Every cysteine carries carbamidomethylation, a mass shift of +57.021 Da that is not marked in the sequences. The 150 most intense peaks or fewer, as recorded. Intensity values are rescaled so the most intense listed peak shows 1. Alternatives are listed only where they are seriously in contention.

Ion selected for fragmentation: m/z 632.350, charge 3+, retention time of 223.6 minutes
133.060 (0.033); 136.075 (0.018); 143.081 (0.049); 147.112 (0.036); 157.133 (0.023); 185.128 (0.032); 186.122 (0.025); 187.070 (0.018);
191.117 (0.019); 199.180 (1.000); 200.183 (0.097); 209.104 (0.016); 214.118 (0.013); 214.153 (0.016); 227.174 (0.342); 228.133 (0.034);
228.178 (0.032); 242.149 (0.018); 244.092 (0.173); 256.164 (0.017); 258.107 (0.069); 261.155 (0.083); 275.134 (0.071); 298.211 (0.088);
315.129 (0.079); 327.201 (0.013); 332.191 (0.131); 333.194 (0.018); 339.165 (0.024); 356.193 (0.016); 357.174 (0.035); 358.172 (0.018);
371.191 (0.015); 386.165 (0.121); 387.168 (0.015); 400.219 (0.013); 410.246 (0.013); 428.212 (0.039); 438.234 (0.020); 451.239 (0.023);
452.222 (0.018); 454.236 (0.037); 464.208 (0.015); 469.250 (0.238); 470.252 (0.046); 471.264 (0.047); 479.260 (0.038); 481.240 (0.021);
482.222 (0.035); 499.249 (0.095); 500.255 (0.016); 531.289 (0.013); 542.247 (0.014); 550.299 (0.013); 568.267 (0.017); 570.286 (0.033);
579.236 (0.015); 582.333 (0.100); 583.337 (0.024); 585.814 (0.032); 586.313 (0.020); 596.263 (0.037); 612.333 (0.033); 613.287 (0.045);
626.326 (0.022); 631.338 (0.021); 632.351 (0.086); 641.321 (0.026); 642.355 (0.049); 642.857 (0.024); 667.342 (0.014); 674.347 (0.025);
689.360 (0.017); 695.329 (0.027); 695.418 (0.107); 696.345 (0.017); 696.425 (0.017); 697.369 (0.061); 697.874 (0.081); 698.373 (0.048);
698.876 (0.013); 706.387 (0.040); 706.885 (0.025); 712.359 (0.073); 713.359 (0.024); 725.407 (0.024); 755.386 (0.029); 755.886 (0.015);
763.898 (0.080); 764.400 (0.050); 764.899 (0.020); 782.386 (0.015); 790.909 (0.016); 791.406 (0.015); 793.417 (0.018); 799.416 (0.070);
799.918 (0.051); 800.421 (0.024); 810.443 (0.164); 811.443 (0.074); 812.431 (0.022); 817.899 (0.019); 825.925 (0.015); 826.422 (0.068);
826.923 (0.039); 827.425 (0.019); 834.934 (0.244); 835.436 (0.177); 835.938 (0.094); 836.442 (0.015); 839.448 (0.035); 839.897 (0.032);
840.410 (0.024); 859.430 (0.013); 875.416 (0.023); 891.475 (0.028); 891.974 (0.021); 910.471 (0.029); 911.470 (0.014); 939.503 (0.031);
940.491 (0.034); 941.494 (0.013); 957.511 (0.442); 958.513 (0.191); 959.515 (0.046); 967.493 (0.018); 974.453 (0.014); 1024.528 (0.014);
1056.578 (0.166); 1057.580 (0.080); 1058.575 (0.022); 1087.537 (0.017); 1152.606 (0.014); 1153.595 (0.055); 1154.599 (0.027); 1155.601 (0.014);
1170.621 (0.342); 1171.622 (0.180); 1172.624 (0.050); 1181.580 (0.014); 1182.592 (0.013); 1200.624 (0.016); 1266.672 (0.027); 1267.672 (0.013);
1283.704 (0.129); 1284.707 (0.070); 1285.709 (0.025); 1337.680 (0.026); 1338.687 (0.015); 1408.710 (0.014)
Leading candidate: LIAADQLNVFDLLHANK
Est. probability: 99%
Other candidates: none
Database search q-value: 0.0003
Neutral mass: 1894.028 Da
Marked peaks:
143.081	internal-AA
147.112	y(1)
157.133	internal-IA-CO
185.128	internal-IA
186.122	internal-NV-CO
187.070	internal-AD
199.180	a(2)
200.183	a(2) 13C
209.104	internal-HA
214.118	internal-NV
214.153	internal-QL-CO
227.174	b(2)
228.133	internal-LN
228.178	b(2) 13C
242.149	internal-QL
244.092	internal-DQ
256.164	internal-IAA
258.107	internal-AAD
261.155	y(2)
298.211	b(3)
315.129	internal-ADQ
327.201	internal-LNV
332.191	y(3)
333.194	y(3) 13C
356.193	internal-QLN
357.174	internal-DQL
371.191	internal-IAAD
386.165	internal-AADQ
387.168	internal-AADQ 13C
428.212	internal-ADQL
451.239	y(4)-H2O
452.222	y(4)-NH3
469.250	y(4)
470.252	y(4) 13C
479.260	y(8)^2
582.333	y(5)
583.337	y(5) 13C
585.814	y(10)^2
586.313	y(10)^2 13C
612.333	b(6)
632.351	p^3
642.355	y(11)^2
642.857	y(11)^2 13C
695.418	y(6)
696.425	y(6) 13C
697.874	y(12)-NH3^2
698.373	y(12)-NH3^2 13C
698.876	y(12)-NH3^2 13C2
706.387	y(12)^2
706.885	y(12)^2 13C
755.386	y(13)-NH3^2
755.886	y(13)-NH3^2 13C
763.898	y(13)^2
764.400	y(13)^2 13C
764.899	y(13)^2 13C2
790.909	y(14)-NH3^2
791.406	y(14)-NH3^2 13C
793.417	y(7)-NH3
799.416	y(14)^2
799.918	y(14)^2 13C
800.421	y(14)^2 13C2
810.443	y(7)
811.443	y(7) 13C
825.925	y(15)-H2O^2
826.422	y(15)-NH3^2
826.923	y(15)-NH3^2 13C
827.425	y(15)-NH3^2 13C2
834.934	y(15)^2
835.436	y(15)^2 13C
835.938	y(15)^2 13C2
836.442	y(15)^2 13C3
891.475	y(16)^2
891.974	y(16)^2 13C
939.503	y(8)-H2O
940.491	y(8)-NH3
941.494	y(8)-NH3 13C
957.511	y(8)
958.513	y(8) 13C
959.515	y(8) 13C2
1056.578	y(9)
1057.580	y(9) 13C
1058.575	y(9) 13C2
1152.606	y(10)-H2O
1153.595	y(10)-NH3
1154.599	y(10)-NH3 13C
1155.601	y(10)-NH3 13C2
1170.621	y(10)
1171.622	y(10) 13C
1172.624	a(11)
1200.624	b(11)
1266.672	y(11)-NH3
1267.672	y(11)-NH3 13C
1283.704	y(11)
1284.707	y(11) 13C
1285.709	y(11) 13C2

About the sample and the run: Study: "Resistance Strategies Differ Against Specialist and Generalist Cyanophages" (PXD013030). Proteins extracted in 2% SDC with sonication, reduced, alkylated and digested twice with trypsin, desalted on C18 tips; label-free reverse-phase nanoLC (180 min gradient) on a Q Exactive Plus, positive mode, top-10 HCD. Experimental condition: organism: Synechococcus; treatment: cyanophage infection. The enzyme used for digestion was trypsin. MS/MS fragmentation: HCD.